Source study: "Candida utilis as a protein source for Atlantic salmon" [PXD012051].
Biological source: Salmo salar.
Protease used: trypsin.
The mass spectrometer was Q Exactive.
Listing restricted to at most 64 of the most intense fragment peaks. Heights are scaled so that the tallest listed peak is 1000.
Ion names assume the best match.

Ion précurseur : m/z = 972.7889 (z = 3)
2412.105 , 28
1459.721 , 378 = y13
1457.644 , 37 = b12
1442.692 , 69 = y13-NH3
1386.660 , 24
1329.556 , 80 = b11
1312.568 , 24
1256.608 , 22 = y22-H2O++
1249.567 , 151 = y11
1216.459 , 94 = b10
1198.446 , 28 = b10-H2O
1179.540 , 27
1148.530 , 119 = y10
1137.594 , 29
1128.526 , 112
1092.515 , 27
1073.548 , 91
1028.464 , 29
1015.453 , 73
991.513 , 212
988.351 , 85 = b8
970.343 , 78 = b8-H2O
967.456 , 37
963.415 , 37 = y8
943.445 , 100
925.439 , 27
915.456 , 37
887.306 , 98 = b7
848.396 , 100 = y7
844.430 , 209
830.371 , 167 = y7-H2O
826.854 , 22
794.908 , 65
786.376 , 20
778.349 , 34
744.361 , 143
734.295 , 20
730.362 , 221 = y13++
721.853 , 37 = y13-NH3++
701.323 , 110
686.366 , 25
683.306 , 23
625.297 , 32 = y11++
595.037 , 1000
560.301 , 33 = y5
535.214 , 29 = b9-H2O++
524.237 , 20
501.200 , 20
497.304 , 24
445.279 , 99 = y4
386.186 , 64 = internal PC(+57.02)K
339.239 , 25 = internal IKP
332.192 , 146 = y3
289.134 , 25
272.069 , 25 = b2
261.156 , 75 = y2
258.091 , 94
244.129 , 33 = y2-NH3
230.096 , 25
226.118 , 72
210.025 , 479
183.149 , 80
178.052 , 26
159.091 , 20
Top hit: C(+57.02)Q(-17.03)DPC(+57.02)KDTVEIKPITGKDC(+57.02)QDIANK
P(correct): 70%
Could also be: another sequence or form (prob. 30%)